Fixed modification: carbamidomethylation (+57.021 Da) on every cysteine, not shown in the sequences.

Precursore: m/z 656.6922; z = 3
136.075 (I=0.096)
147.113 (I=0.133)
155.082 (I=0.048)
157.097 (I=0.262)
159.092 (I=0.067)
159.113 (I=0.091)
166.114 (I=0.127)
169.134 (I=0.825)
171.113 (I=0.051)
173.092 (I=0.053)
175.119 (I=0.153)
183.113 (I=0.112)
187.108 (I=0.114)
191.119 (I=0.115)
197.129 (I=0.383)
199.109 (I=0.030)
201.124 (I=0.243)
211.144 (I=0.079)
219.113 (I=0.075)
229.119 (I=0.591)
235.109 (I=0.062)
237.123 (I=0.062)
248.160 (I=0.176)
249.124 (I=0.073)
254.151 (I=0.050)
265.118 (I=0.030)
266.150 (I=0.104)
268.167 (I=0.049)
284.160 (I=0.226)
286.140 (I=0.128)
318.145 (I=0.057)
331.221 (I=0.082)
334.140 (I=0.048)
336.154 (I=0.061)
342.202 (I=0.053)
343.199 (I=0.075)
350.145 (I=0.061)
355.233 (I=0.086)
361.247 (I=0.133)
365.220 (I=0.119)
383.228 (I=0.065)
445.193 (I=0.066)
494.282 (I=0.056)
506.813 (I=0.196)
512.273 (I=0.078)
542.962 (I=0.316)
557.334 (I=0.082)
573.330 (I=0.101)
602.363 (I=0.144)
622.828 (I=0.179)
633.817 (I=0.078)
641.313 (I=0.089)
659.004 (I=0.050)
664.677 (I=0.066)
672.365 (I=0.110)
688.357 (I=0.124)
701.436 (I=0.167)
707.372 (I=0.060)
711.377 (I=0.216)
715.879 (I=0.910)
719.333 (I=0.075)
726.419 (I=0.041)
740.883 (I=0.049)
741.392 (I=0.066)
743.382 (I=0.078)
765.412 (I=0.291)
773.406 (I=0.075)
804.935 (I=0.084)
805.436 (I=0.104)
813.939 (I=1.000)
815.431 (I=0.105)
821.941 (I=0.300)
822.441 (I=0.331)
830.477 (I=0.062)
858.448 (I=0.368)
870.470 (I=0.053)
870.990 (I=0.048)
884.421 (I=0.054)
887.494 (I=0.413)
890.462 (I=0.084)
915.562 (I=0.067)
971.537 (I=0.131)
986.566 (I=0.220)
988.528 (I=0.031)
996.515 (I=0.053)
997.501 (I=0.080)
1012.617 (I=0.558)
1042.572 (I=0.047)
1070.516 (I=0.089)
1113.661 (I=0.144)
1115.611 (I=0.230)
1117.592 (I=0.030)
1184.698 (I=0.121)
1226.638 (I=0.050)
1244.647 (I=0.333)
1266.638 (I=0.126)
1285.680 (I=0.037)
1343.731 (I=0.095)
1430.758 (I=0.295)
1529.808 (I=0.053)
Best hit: LDIPVSVEEVGTRPDITK
Match probability: 0.99
Formula: C86H146N22O30
Calculated mass: 1967.0575 Da
Error: -1.4 ppm
Share of listed intensity explained: 59%
Bonds covered: 15 of 17
Protein's organism: Frankia alni
Fragment ions: 147.113 is y1+; 157.097 is internal-VG; 159.113 is internal-VS-CO; 169.134 is internal-PV-CO; 187.108 is internal-VS; 197.129 is internal-PV; 201.124 is a2+; 211.144 is internal-IP; 229.119 is b2+; 248.160 is y2+; 266.150 is internal-PVS-H2O; 284.160 is internal-PVS; 286.140 is internal-EVG; 342.202 is b3+; 361.247 is y3+; 365.220 is y6++; 383.228 is internal-PVSV; 445.193 is internal-SVEE; 512.273 is internal-PVSVE; 542.962 is y15+++; 573.330 is y5+; 622.828 is y11++; 641.313 is internal-PVSVEE; 672.365 is y12++; 707.372 is y13-NH3++; 715.879 is y13++; 765.412 is y14++; 804.935 is y15-H2O++; 805.436 is y15-NH3++; 813.939 is y15++; 830.477 is y7+; 870.470 is y16++; 887.494 is y8+; 986.566 is y9+; 1115.611 is y10+; 1226.638 is y11-H2O+; 1244.647 is y11+; 1343.731 is y12+; 1430.758 is y13+; 1529.808 is y14+

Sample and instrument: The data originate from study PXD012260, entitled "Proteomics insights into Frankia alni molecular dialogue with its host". The sample is from Frankia alni ACN14a. Experimental condition: strain: ACN14a. Digestion protease: trypsin. Data were collected on Q Exactive.